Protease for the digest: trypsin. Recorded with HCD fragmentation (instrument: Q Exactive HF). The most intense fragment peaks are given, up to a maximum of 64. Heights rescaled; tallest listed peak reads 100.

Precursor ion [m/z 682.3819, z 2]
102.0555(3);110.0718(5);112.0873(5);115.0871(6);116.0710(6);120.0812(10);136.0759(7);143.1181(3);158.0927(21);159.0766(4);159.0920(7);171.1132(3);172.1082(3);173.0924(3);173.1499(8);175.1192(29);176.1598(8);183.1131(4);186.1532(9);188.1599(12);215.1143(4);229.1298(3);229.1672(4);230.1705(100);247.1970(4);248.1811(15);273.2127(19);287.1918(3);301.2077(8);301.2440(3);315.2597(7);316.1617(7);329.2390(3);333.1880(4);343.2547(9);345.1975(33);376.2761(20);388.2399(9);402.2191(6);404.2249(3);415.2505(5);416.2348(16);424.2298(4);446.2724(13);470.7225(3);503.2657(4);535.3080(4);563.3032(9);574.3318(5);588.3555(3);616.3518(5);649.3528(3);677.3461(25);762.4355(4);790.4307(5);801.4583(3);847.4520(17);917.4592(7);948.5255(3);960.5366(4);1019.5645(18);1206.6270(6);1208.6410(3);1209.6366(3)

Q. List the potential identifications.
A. [TMT6plex]-DAFNLGLATGR
Reliability: very strong

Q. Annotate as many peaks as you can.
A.
112.0873  R-17 immonium
120.0812  F immonium
158.0927  y1-17
175.1192  y1
215.1143  y2-17
230.1705  tag ion
316.1617  y3-17
333.1880  y3
345.1975  b1
388.2399  a2
404.2249  y4
416.2348  b2
535.3080  a3
563.3032  b3
574.3318  y6
649.3528  a4
677.3461  b4
762.4355  a5
790.4307  b5
801.4583  y8
847.4520  b6
948.5255  y9
960.5366  b7
1019.5645  y10
Probably mixed in: [TMT6plex]-GDTLWDISAR (2+, m/z 681.87): b2 402.2191, y4 446.2724, b3 503.2657, b4 616.3518, b6 917.4592